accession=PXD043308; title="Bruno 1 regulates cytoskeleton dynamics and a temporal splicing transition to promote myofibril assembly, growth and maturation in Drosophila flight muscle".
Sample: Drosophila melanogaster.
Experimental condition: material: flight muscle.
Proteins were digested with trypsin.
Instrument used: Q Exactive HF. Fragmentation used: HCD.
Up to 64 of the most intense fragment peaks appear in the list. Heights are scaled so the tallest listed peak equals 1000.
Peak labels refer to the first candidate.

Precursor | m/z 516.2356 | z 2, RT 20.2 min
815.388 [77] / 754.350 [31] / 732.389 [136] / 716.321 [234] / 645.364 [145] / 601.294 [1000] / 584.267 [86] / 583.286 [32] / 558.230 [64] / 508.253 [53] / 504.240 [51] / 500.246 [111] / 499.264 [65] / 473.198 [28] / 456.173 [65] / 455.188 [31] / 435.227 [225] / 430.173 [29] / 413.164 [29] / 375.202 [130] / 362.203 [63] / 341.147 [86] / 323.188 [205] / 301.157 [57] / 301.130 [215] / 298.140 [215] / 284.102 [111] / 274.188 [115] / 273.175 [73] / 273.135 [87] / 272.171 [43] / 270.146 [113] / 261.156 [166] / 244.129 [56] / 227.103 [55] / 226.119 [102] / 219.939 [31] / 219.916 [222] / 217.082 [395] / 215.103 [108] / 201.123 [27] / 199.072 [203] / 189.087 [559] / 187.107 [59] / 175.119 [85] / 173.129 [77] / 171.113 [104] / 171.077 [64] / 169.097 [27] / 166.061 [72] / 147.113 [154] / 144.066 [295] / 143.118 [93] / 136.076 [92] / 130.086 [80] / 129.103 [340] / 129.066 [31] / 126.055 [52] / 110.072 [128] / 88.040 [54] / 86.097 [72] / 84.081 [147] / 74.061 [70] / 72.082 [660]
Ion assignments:
* 147.113 = y1
* 261.156 = y2
* 375.202 = y3
* 504.240 = y4
* 601.294 = y5
* 716.321 = y6
* 815.388 = y7
* 217.082 = b2
* 129.103 = y1-H2O
* 130.086 = y1-NH3
* 244.129 = y2-NH3
* 583.286 = y5-H2O
* 584.267 = y5-NH3
* 199.072 = b2-H2O
* 298.140 = b3-H2O
* 413.164 = b4-H2O
* 88.040 = a1
* 189.087 = a2
* 173.129 = internal TV-CO
* 187.107 = internal VD-CO
* 201.123 = internal TV
* 215.103 = internal VD
* 227.103 = internal PE
* 341.147 = internal PEN
* 455.188 = internal PENN
* 456.173 = internal DPEN
* 72.082 = Imm-V
* 74.061 = Imm-T
* 84.081 = Imm-K-NH3
Candidate: DTVDPENNK
Probability: 99%
Modifications: none; Mass error: -0.1 ppm; Intensity explained: 60%; Precursor neutral mass: 1030.457 Da; Order not shown by the fragments: D1-T2
Probable second peptide in the scan: YHEQLTNK [z=2] - b2 301.130, y3 362.203, b3 430.173, b4 558.230, y6 732.389